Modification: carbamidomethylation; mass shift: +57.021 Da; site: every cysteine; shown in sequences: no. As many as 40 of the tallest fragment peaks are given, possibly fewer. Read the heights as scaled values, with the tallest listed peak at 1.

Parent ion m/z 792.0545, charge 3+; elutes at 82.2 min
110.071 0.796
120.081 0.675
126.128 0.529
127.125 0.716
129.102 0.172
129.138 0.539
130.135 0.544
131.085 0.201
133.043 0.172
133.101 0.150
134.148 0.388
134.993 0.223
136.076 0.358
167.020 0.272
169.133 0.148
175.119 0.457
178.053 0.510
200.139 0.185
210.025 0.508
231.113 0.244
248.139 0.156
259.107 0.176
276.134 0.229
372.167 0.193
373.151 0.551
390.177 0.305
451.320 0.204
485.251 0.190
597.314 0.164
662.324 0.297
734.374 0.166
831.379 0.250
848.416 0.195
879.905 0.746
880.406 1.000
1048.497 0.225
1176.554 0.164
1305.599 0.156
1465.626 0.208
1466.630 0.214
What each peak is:
880.406,y14^2+ isotope
110.071,Imm-H
879.905,y14^2+
120.081,Imm-F
373.151,b3-NH3
175.119,y1
390.177,b3
662.324,y16^3+
831.379,y13^2+
276.134,b2
1048.497,y8
1466.630,y11 isotope
1465.626,y11
848.416,y6
372.167,b3-H2O
485.251,b4-H2O
259.107,b2-NH3
133.043,Imm-C(cam)
734.374,y5
1176.554,y9
597.314,y4
1305.599,y10
248.139,a2
Best candidate: QFNLIPPVCEQAENHFFQR, probability 0.99
Modifications: only the fixed ones; Chemical formula: C107H156N30O30S; Explained intensity: 57%; Cleavages seen: 12 of 18; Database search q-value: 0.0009; Source protein: Voltage-gated potassium channel subunit beta-3 (Kcnab3, P97382); Measured neutral mass: 2373.142 Da; Residues the ladder does not order: Q1-F2, P7-V8, A12-E13, F16-Q18

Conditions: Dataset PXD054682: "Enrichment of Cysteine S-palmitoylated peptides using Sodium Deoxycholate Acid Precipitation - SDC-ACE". Species listed for the study: Acyrthosiphon pisum and Mus musculus. The study introduces SDC-ACE, an enrichment method for S-palmitoylated peptides based on their co-precipitation with sodium deoxycholate under acidic conditions. It is applied to mouse brain, to six mouse tissues compared by TMTpro labelling, and to brains of diabetic db/db mice versus wild type. Recorded for this sample: material: tissue membrane protein fraction (pooled TMT mix of six tissues); tmt channels: kidney, heart, brain, liver, brown adipose tissue, white adipose tissue (2 replicates each), tissue mixture; extract: SDC-ACE enriched de-palmitoylated peptides; method: TMTpro labelling, high pH RP fractionation, Orbitrap Exploris 480, HCD; fraction: high pH fraction 01. Peptides were generated by digestion with trypsin. Tandem mass spectra were obtained by HCD.